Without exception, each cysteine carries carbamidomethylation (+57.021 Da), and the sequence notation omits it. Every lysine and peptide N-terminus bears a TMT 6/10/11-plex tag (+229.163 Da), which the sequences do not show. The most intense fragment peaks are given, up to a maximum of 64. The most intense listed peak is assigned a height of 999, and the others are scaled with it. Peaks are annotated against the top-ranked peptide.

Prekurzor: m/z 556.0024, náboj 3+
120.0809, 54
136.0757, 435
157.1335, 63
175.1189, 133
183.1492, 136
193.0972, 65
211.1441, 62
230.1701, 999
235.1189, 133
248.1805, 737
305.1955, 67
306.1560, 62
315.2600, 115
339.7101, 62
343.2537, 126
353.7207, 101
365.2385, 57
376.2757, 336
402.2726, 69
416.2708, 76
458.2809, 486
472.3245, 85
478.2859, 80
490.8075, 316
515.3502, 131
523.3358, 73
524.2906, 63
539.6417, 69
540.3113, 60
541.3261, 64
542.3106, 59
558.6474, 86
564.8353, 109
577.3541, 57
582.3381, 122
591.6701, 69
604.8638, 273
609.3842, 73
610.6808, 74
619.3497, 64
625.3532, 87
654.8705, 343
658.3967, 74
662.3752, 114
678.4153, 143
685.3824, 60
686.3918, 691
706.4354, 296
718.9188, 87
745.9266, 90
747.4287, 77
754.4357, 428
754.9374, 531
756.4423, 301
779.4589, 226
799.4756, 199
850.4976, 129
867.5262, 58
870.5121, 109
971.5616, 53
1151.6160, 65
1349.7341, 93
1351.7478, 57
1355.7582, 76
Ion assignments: 376.2757: y1, 867.5262: y5, 490.8075: y6²⁺, 604.8638: y8²⁺, 662.3752: y9²⁺, 343.2537: b1, 458.2809: b2, 686.3918: b4, 799.4756: b5, 870.5121: b6, 971.5616: b7, 515.3502: y2-NH3, 678.4153: y3-NH3, 339.7101: y3-NH3²⁺, 779.4589: y4-NH3, 850.4976: y5-NH3, 315.2600: a1, 658.3967: a4, 136.0757: Y immonium, 230.1701: intact tag
Call: LDVEIATYRK [confident]
PTMs: only the fixed ones
Molecular formula: C70[13C]8H130N16[15N]2O21
Monoisotopic mass: 1664.9867 Da
Error: -0.8 ppm
Backbone bonds with an ion: 7 of 9
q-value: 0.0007
Observed mass: 1664.985 Da
Residues the ladder does not order: V3-E4, Y8-R9

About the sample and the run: The origin of the sample is Homo sapiens. Recorded for this sample: material: lung tissue; clinical group: never-smoker lung adenocarcinoma without EGFR or ALK alteration; extract: tryptic peptides, high-pH reversed-phase fraction, global proteome; fraction: 7. Digestion of the proteins employed trypsin. Acquisition: HCD on Q Exactive.